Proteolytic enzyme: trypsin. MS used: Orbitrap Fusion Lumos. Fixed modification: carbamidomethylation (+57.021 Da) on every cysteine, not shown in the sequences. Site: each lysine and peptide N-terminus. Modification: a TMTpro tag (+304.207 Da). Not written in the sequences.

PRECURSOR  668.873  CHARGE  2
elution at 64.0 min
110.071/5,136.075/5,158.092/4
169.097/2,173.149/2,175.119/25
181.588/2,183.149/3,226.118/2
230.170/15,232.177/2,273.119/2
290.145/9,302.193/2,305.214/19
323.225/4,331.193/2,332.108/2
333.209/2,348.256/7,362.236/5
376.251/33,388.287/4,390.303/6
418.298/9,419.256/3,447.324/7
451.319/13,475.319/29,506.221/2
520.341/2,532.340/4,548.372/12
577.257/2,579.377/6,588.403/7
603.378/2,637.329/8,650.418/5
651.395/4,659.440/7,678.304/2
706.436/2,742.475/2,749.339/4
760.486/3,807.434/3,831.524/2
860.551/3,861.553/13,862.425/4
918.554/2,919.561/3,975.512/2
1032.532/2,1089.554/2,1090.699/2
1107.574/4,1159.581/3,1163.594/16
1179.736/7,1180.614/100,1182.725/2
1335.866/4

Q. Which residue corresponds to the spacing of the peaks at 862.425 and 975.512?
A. A residue mass of 113.084, that of leucine or isoleucine (L/I), matches the observed gap of 113.087.

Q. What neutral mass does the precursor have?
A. 1335.731 Da, found by subtracting 1.00728 from the m/z and multiplying the difference by 2.

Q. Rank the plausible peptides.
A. GLLATASEDR (0.99)

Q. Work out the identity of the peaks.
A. 475.319 b2 | 175.119 y1 | 305.214 cleaved tag | 290.145 y2 | 659.440 b4 | 447.324 a2 | 588.403 b3 | 362.236 b1 | 158.092 y1-NH3 | 749.339 y7 | 862.425 y8 | 760.486 b5 | 919.561 b7 isotope | 273.119 y2-NH3 | 918.554 b7 | 742.475 b5-H2O | 831.524 b6 | 506.221 y4 | 678.304 y6 | 577.257 y5 | 332.108 SED internal | 975.512 y9

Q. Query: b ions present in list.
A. b1, b2, b3, b4, b5, b6 and b7.

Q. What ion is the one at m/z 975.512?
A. m/z 975.512 is y9: the last 9 residues (LLATASEDR), charge 1+.

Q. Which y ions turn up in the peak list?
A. y1, y2, y4, y5, y6, y7, y8 and y9.

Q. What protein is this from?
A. tRNA (34-2'-O)-methyltransferase regulator WDR6 (Wdr6, Q99ME2), residues 222 to 231.